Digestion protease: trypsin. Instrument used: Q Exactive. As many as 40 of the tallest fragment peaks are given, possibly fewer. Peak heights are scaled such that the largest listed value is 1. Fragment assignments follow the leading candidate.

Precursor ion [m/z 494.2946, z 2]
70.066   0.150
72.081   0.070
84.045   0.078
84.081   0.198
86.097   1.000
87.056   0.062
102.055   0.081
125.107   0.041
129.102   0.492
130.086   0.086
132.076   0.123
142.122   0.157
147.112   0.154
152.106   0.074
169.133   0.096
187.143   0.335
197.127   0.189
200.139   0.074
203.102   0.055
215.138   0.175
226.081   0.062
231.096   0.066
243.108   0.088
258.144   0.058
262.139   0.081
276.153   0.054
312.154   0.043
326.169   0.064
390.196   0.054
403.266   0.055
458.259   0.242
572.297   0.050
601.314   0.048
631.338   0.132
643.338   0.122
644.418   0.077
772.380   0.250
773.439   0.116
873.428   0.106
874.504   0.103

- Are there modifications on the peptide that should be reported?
  None.

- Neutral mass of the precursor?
  Neutral mass = 2 × (m/z − 1.00728) = 986.575 Da.

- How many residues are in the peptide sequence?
  Peptide length = 9 residues.

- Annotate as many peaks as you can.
  m/z 84.05: E-H2O immonium
m/z 84.08: K-NH3 immonium
m/z 86.10: L/I immonium
m/z 102.06: E immonium
m/z 129.10: y1-H2O
m/z 130.09: y1-NH3
m/z 147.11: y1
m/z 187.14: a2
m/z 197.13: b2-H2O
m/z 203.10: internal TE-CO
m/z 215.14: b2
m/z 231.10: internal TE
m/z 326.17: b3-H2O
m/z 403.27: y4
m/z 644.42: y6
m/z 773.44: y7
m/z 874.50: y8

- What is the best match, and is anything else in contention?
  LTELQAGKK [99%]
Probable second peptide in the scan: LTEANPVDK (2+), giving y2 262.14, y4 458.26, y6 643.34, y7 772.38, y8 873.43